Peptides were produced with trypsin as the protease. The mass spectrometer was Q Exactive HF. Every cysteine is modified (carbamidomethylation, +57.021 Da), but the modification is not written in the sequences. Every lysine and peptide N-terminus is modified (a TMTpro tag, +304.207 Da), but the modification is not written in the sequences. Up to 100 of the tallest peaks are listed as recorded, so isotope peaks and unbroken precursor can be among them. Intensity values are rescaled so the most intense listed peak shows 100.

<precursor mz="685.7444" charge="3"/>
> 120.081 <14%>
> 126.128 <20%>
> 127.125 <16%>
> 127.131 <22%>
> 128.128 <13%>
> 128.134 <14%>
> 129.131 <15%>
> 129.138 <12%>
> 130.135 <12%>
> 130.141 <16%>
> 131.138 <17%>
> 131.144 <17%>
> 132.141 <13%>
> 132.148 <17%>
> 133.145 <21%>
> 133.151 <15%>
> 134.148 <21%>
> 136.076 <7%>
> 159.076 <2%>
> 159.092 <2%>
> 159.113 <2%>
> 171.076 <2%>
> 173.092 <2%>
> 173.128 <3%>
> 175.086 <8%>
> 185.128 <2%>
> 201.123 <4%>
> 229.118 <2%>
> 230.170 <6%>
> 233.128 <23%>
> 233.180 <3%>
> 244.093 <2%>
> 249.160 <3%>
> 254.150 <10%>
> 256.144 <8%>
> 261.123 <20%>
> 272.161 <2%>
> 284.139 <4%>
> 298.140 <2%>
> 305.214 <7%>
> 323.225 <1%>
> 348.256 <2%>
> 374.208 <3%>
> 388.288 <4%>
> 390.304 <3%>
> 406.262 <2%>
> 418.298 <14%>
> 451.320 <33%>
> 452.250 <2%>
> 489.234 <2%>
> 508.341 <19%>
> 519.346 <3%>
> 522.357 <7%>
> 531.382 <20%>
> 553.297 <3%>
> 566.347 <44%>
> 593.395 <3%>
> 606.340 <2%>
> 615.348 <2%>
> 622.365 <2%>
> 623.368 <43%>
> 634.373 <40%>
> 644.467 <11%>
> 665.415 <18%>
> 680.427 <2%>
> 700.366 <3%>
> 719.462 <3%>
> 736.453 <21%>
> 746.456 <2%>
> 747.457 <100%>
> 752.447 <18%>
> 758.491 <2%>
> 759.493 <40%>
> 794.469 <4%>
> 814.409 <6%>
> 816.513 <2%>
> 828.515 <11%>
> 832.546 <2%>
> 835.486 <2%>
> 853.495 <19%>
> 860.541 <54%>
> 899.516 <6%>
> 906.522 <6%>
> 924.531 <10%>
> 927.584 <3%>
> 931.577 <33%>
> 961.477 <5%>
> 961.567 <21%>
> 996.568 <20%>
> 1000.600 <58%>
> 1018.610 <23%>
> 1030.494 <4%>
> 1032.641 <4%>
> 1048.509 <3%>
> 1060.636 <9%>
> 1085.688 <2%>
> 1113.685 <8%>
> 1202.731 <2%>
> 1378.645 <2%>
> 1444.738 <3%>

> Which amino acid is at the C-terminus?
Lysine [K].

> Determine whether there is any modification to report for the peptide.
Modifications to report: none.

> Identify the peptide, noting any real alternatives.
TIDILASLATSVDK
Certainty: 0.99

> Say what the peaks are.
reporter ion	126.128
reporter ion	127.125
reporter ion	127.131
reporter ion	128.128
reporter ion	128.134
reporter ion	129.131
reporter ion	129.138
reporter ion	130.135
reporter ion	130.141
reporter ion	131.138
reporter ion	131.144
reporter ion	132.141
reporter ion	132.148
reporter ion	133.145
reporter ion	133.151
reporter ion	134.148
internal-AS	159.076
internal-AT	173.092
internal-SL-CO	173.128
internal-LA	185.128
internal-SL	201.123
internal-ID	229.118
internal-LAS-H2O	254.150
internal-LAS	272.161
whole tag	305.214
b1	406.262
y1	451.320
b2	519.346
y2	566.347
b3	634.373
y3	665.415
a4	719.462
b4	747.457
y4	752.447
a5	832.546
y5-H2O	835.486
y5	853.495
b5	860.541
y6-H2O	906.522
y6	924.531
b6	931.577
b7-H2O	1000.600
b7	1018.610
b8-H2O	1113.685
b9	1202.731

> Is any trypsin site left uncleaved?
None present.

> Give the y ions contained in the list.
y1, y2, y3, y4, y5 and y6.

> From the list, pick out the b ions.
b1, b2, b3, b4, b5, b6, b7 and b9.

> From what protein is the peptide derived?
Gamma-tubulin complex component (Tubgcp2, A6HXD6), residues 334 to 347 (not unique: other genes encoding it, 1).